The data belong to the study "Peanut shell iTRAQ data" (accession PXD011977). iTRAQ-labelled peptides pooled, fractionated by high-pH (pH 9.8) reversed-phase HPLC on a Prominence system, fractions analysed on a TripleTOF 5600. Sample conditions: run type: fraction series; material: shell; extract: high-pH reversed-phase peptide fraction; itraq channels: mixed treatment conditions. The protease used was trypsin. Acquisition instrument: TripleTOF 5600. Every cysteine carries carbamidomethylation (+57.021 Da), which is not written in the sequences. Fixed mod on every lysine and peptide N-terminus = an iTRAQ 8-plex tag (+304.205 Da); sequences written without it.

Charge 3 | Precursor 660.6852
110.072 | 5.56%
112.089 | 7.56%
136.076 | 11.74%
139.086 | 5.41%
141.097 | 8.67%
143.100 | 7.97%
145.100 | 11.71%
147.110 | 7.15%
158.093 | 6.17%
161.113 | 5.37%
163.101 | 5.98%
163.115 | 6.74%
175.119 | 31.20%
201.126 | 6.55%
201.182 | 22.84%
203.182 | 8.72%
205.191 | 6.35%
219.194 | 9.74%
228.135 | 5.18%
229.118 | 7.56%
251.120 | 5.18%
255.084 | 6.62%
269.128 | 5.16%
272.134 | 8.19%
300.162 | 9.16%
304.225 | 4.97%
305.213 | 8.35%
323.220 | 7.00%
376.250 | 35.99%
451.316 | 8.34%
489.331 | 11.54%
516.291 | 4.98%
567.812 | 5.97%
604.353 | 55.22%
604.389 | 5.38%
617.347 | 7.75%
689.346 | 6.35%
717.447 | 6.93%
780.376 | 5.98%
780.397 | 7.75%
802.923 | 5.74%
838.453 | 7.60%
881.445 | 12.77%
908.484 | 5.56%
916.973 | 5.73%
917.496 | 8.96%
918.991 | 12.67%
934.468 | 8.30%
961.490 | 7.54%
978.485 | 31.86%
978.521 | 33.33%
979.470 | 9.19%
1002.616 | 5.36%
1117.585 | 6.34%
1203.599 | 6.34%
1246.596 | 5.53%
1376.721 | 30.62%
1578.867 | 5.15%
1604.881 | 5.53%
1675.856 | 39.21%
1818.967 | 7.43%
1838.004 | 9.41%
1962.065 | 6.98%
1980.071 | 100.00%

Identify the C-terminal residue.
It is arginine (R).

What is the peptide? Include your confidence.
ALDIERPTYTNLNR, 99%

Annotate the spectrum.
- 136.076: imm Y
- 158.093: y1-NH3
- 175.119: y1
- 272.134: y2-NH3
- 300.162: y5-H2O^2
- 305.213: intact tag
- 376.250: b1
- 489.331: b2
- 516.291: y4
- 567.812: y9^2
- 604.353: b3
- 617.347: y5
- 717.447: b4
- 780.397: y6
- 802.923: y13^2
- 881.445: y7
- 961.490: y8-NH3
- 978.485: y8
- 1117.585: y9-NH3
- 1246.596: y10-NH3
- 1376.721: y11
- 1578.867: b11
- 1980.071: precursor

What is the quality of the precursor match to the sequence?
Computed m/z 660.6987, giving -20.4 ppm error.